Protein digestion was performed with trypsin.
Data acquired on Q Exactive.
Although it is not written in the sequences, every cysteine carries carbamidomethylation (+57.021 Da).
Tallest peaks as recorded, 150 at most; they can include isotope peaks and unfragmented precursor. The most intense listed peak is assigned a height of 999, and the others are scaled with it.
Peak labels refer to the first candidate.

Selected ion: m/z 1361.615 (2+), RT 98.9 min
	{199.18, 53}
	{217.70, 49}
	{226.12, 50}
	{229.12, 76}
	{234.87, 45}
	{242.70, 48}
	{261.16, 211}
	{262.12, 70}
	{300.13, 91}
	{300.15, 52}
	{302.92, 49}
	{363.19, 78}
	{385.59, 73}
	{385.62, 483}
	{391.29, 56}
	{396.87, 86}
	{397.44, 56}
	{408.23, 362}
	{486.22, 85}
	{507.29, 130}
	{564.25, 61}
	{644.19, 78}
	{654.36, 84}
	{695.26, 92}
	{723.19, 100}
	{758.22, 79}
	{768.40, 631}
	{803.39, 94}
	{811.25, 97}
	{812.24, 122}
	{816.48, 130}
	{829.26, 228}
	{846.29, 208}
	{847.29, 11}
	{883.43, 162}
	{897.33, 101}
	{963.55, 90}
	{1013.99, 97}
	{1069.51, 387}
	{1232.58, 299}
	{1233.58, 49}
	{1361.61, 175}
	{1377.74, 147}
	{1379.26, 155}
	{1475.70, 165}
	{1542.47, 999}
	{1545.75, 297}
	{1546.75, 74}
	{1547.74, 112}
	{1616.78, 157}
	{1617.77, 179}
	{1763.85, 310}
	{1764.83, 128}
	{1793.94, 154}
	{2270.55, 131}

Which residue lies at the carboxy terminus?
Lysine (K).

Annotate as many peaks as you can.
261.16  y2
408.23  y3
507.29  y4
654.36  y5
768.40  y7
883.43  y8
1069.51  y9
1232.58  y10
1545.75  y13
1616.78  y14
1763.85  y15
846.29  b9
644.19  b7-NH3
758.22  b8-NH3
829.26  b9-NH3
1361.61  precursor²⁺
262.12  internal-FN
300.13  internal-GGNA
847.29  b9 M+1
1233.58  y10 M+1
1546.75  y13 M+1
1617.77  y14 M+1

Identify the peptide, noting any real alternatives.
SDDNDGGNALFAALEYWN(deam)GGFVFNK, probability 99%

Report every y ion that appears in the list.
y2, y3, y4, y5, y7, y8, y9, y10, y13, y14 and y15.

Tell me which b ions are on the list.
b9.

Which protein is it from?
Uncharacterized protein (TPHV1_40128, A0A0B7H068, Treponema phagedenis), residues 136 to 160 (shared; other genes: 1).